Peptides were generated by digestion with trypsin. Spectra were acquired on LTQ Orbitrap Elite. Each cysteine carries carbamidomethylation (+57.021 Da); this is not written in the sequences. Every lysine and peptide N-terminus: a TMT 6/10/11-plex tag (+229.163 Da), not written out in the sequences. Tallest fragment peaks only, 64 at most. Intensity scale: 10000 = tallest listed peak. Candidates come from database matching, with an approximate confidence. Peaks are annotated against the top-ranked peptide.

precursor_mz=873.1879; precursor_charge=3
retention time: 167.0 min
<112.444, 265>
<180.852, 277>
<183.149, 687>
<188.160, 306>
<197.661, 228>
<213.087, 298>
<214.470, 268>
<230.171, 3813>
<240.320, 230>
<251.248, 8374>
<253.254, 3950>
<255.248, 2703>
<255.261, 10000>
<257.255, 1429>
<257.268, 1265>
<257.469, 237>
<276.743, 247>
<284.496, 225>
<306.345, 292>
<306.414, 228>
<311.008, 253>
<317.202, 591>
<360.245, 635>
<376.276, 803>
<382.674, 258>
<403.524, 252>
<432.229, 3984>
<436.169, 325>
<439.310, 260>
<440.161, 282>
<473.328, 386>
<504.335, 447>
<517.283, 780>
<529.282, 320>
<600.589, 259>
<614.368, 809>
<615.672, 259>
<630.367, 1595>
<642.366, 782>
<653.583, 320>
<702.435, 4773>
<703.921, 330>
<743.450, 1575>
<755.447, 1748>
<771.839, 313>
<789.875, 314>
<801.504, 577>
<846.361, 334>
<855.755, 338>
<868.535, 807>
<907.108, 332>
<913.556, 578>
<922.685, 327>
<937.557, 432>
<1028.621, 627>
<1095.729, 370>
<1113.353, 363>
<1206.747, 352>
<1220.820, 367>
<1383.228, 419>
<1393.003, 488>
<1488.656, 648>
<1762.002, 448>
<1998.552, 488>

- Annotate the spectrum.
  376.276 y1 +K, 504.335 y2 +Q, 702.435 y4 +PT, 801.504 y5 +V, 317.202 b1 +S, 432.229 b2 +D, 529.282 b3 +P, 642.366 b4 +I, 755.447 b5 +L, 868.535 b6 +I, 937.557 b7-H2O, 614.368 a4, 230.171 intact tag

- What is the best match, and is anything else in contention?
  SDPILISLKDEFVPTQK (99%)

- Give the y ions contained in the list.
  y1, y2, y4 and y5.

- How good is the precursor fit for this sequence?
  Calculated m/z 873.1855 implies an error of +2.7 ppm.

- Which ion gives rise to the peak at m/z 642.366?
  Peak at m/z 642.366, assigned b4: the first 4 residues (SDPI), charge 1+.

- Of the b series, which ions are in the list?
  b1, b2, b3, b4, b5 and b6.